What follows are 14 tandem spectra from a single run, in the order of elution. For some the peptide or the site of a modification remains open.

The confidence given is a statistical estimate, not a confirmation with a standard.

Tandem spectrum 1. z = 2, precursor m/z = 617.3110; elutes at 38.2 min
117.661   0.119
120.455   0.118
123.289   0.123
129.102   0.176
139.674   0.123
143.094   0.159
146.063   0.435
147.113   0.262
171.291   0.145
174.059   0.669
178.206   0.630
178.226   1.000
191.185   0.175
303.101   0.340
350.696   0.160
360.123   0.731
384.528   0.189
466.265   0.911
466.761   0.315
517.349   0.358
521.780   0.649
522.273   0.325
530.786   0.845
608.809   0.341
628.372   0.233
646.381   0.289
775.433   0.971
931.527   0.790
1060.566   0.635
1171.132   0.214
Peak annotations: 775.433 y5, 466.265 y7²⁺, 530.786 y8²⁺, 931.527 y7, 360.123 b3, 174.059 b1, 521.780 y8-H2O²⁺, 1060.566 y8, 146.063 a1, 517.349 y3, 303.101 b2, 522.273 y8-NH3²⁺, 147.113 y1, 628.372 y4-H2O, 129.102 y1-H2O
Proposed sequence: [Acetyl]-MEGVEEKK[GG]K
ID confidence: weak, 55%
Other candidates: [Acetyl]-MEGVEEK[GG]KK (weak, 45%)
Taxon: Homo sapiens
Precursor neutral mass: 1232.607 Da

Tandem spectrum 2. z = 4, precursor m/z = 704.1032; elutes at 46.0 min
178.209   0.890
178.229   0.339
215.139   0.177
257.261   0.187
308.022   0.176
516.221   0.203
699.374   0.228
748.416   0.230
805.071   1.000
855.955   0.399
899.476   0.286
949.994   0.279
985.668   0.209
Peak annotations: 805.071 y22³⁺, 855.955 y14²⁺, 899.476 y15²⁺, 949.994 y16²⁺, 748.416 y12²⁺, 215.139 b2
Proposed sequence: LTADPGGSSETSSQVLENHTK[GG]PKTSK
ID confidence: very weak, 30%
Other candidates: LTADPGGSSETSSQVLENHTKPK[GG]TSK (very weak, 20%); LTADPGGSSETSSQVLENHTKPKTSK[GG] (very weak, 10%)
Precursor neutral mass: 2812.384 Da

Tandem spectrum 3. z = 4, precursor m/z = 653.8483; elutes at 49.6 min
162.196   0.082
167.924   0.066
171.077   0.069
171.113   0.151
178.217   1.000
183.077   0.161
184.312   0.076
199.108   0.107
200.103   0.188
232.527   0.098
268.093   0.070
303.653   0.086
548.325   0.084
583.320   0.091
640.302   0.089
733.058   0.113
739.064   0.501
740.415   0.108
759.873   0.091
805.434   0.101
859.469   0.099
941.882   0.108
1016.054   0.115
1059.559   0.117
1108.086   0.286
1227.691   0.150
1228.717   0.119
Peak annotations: 739.064 y20³⁺, 1108.086 y20²⁺, 200.103 b2, 183.077 b2-NH3, 1227.691 y11, 1059.559 y19²⁺, 1016.054 y18²⁺
Proposed sequence: AQPTPSSSATQSK[GG]PTPVKPNYALK
ID confidence: weak, 40%
Other candidates: AQPTPSSSATQSKPTPVKPNYALK[GG] (very weak, 10%); AQPTPSSSATQSKPTPVK[GG]PNYALK (very weak, 10%)
Precursor neutral mass: 2611.364 Da

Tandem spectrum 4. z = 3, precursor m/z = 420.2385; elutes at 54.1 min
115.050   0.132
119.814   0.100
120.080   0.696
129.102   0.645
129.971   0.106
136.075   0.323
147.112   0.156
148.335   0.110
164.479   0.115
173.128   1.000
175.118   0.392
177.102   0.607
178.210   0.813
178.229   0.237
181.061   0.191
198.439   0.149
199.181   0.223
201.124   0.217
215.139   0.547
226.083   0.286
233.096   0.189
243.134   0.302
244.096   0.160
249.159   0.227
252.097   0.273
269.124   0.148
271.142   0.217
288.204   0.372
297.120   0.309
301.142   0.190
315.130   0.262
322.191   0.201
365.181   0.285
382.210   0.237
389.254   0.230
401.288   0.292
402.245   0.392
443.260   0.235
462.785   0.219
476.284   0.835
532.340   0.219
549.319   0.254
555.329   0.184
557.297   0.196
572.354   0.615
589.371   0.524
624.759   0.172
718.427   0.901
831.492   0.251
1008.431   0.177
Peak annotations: 476.284 y3, 129.102 y1-H2O, 589.371 y4, 297.120 b3-H2O, 226.083 b2-H2O, 315.130 b3, 831.492 y6, 389.254 y2, 244.096 b2, 147.112 y1
Proposed sequence: ENALLELSK[GG]K
ID confidence: very strong, 99%
Other candidates: -
Taxon: Homo sapiens
Precursor neutral mass: 1257.694 Da
Order not fixed by the main ion series: E1-N2, L5-E6

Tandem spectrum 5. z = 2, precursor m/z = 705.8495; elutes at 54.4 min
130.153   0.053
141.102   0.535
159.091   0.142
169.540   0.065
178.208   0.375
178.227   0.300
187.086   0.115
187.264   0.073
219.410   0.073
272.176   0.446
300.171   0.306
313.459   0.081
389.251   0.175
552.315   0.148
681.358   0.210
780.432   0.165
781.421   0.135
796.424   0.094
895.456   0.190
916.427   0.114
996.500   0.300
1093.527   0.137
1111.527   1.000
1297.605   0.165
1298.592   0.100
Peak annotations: 1111.527 y8, 272.176 a2, 300.171 b2, 996.500 y7, 681.358 y4, 895.456 y6, 389.251 y2, 1297.605 y9, 780.432 y5, 552.315 y3, 159.091 imm W, 1093.527 y8-H2O
Proposed sequence: LWDTDVEYK[GG]K
ID confidence: strong, 85%
Other candidates: LWDTDVEYKK[GG] (very weak, 10%)
Taxon: Homo sapiens
Precursor neutral mass: 1409.684 Da
Order not fixed by the main ion series: K9-K10

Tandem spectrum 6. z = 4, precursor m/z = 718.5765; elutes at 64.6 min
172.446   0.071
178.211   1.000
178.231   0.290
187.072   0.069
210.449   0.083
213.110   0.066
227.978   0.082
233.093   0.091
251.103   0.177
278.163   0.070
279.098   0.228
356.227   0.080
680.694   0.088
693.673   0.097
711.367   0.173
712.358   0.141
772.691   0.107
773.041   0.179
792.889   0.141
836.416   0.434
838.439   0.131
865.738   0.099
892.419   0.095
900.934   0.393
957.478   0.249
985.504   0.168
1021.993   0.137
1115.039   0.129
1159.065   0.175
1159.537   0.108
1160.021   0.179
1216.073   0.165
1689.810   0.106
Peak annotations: 836.416 y13²⁺, 900.934 y14²⁺, 957.478 y15²⁺, 279.098 b2, 251.103 a2, 711.367 y11²⁺, 985.504 y8, 792.889 y12²⁺, 1021.993 y16²⁺, 838.439 y7, 1115.039 y18²⁺, 772.691 y19³⁺, 892.419 y14-NH3²⁺, 187.072 int(GE)
Proposed sequence: YDYNSGEELESYK[GG]GHFGPIHC[Carbamidomethyl]VR
ID confidence: very strong, 99%
Other candidates: -
Taxon: Homo sapiens
Precursor neutral mass: 2870.277 Da
Order not fixed by the main ion series: Y1-D2, Y3-N4, G6-E7, K13-H15, G17-R23

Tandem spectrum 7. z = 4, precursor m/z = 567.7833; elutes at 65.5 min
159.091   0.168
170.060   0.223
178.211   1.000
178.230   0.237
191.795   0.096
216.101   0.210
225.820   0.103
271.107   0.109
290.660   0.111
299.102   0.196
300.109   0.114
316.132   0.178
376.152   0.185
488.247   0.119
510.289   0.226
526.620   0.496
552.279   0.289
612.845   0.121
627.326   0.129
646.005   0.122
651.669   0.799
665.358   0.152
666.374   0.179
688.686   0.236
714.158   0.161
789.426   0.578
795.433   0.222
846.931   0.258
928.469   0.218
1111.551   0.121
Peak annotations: 651.669 y14³⁺, 789.426 y11²⁺, 526.620 y11³⁺, 846.931 y12²⁺, 795.433 y6, 928.469 y13²⁺, 376.152 int(PYD), 316.132 b2, 159.091 imm W
Proposed sequence: WEPYDPEKK[GG]WDKYTIR
ID confidence: weak, 55%
Other candidates: WEPYDPEK[GG]KWDKYTIR (very weak, 30%); WEPYDPEKKWDK[GG]YTIR (very weak, 5%)
Taxon: Homo sapiens
Precursor neutral mass: 2267.104 Da

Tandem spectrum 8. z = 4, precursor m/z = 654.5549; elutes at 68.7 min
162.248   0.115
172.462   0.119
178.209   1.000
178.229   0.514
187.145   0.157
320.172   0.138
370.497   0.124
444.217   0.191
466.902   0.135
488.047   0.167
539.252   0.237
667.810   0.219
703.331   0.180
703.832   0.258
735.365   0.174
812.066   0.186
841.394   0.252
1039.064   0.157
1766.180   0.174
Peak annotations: 703.832 y12²⁺ 13C, 841.394 y14²⁺, 539.252 y9²⁺, 667.810 y11²⁺, 444.217 b3, 703.331 y12²⁺
Proposed sequence: NK[GG]SFGSAQEFAWAHDSSEYAIR
ID confidence: weak, 60%
Other candidates: -
Precursor neutral mass: 2614.190 Da

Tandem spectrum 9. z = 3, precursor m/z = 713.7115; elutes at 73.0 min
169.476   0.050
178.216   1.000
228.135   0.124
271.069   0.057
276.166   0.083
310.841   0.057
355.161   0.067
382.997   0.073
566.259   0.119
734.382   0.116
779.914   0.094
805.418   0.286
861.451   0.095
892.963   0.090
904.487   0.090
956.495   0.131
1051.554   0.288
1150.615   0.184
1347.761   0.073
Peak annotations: 1051.554 y8, 805.418 y6, 1150.615 y9, 956.495 y17²⁺, 228.135 b2, 566.259 int(PADAPN), 734.382 y5, 904.487 y7, 276.166 y2, 355.161 int(PADA)
Proposed sequence: LNPADAPNPVVFVATK[GG]DTR
ID confidence: strong, 90%
Other candidates: -
Taxon: Homo sapiens
Precursor neutral mass: 2138.113 Da
Order not fixed by the main ion series: L1-N2, P3-V10, T15-D17, T18-R19

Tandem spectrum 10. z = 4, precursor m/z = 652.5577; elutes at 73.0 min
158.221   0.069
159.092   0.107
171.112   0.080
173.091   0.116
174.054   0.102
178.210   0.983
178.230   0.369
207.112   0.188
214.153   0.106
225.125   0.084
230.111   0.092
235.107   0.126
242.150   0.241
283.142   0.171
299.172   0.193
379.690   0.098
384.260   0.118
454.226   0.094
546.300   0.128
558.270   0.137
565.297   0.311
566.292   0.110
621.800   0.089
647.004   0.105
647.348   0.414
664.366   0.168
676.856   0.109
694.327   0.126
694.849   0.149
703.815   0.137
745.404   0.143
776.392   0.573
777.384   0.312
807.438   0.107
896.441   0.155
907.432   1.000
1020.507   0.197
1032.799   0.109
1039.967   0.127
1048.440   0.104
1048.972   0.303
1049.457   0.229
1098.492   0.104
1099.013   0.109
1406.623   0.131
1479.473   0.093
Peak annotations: 907.432 y6, 776.392 y5, 647.348 y4, 1020.507 y7, 283.142 b3-H2O, 703.815 b12-H2O²⁺, 1406.623 b12-H2O, 546.300 y3, 173.091 b2, 379.690 y5-H2O²⁺
Proposed sequence: ATQLEQMKEDYSYIMETK[GG]ER
ID confidence: strong, 90%
Other candidates: -
Taxon: Homo sapiens
Precursor neutral mass: 2606.202 Da
Order not fixed by the main ion series: A1-T2, Q3-Y13, K18-R20

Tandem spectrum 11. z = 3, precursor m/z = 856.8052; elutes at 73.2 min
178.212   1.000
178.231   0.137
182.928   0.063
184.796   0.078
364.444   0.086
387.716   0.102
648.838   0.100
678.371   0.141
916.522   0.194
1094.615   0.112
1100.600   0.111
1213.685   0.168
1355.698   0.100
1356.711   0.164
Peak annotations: 916.522 y7, 1213.685 b11, 678.371 y11²⁺, 1100.600 b10
Proposed sequence: KTILSNQTVDIPENVDITLK[GG]GR
ID confidence: weak, 60%
Other candidates: -
Precursor neutral mass: 2567.394 Da

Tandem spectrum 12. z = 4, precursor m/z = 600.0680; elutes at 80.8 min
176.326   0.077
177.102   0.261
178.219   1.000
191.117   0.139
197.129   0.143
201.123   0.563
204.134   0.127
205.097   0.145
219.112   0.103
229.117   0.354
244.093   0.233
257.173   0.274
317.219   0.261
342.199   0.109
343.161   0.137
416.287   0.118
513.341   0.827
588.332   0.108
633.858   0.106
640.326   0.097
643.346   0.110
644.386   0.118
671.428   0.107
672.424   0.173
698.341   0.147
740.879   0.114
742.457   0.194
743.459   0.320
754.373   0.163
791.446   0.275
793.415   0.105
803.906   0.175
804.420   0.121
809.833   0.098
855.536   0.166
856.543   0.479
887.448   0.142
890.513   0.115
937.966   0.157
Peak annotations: 513.341 y5, 201.123 a2, 229.117 b2, 791.446 y7, 257.173 y5²⁺, 317.219 y3, 803.906 b13²⁺, 754.373 b12²⁺, 197.129 int(PV), 204.134 y2, 644.386 y6, 416.287 y4, 890.513 y8, 342.199 b3
Proposed sequence: DLIETK[GG]AEEHNIVFMPVIGK
ID confidence: strong, 90%
Other candidates: -
Taxon: Homo sapiens
Precursor neutral mass: 2396.243 Da
Order not fixed by the main ion series: D1-L2, E4-I12, G19-K20
Probable co-eluting peptide: DAGVIAGLNVLR, charge 2, m/z 599.35; its peaks: 244.093 b3, 343.161 b4, 742.457 y7, 855.536 y8

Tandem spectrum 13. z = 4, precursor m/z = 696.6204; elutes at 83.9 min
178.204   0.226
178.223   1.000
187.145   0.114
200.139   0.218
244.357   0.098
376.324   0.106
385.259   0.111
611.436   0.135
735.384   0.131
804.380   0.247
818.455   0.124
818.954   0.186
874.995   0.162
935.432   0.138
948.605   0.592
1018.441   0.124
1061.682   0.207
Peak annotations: 948.605 y7, 804.380 b7, 1061.682 y8, 935.432 b8
Proposed sequence: KFLDGNEMTLADC[Carbamidomethyl]NLLPK[GG]LHIVK
ID confidence: weak, 55%
Other candidates: -
Precursor neutral mass: 2782.452 Da

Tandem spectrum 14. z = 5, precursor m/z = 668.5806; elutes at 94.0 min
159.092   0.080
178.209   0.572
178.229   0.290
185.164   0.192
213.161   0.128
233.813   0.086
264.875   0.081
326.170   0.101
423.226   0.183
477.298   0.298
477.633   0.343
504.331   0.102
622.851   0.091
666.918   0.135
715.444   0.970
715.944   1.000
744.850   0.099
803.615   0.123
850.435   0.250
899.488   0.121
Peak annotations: 715.944 y13²⁺ 13C, 715.444 y13²⁺, 477.633 y13³⁺ 13C, 477.298 y13³⁺, 850.435 b13²⁺, 185.164 a2, 423.226 int(DPLP), 666.918 y12²⁺, 213.161 b2, 899.488 b7, 504.331 y9²⁺, 326.170 int(DPL), 159.092 imm W
Proposed sequence: LVAEK[GG]MIWWANKDPLPPLDPQAIKPILK
ID confidence: weak, 40%
Other candidates: LVAEKMIWWANK[GG]DPLPPLDPQAIKPILK (very weak, 20%)
Precursor neutral mass: 3337.867 Da

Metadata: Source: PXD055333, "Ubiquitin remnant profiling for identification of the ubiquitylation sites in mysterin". organism=Homo sapiens. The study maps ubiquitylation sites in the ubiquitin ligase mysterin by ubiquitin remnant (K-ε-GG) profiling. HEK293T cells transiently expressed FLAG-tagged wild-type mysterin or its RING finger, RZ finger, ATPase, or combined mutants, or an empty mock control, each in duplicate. Experimental condition: strain: HEK293T; material: cells; extract: K-ε-GG ubiquitin remnant peptide enrichment. Digestion: trypsin. Recorded with HCD fragmentation (instrument: Orbitrap Fusion Lumos).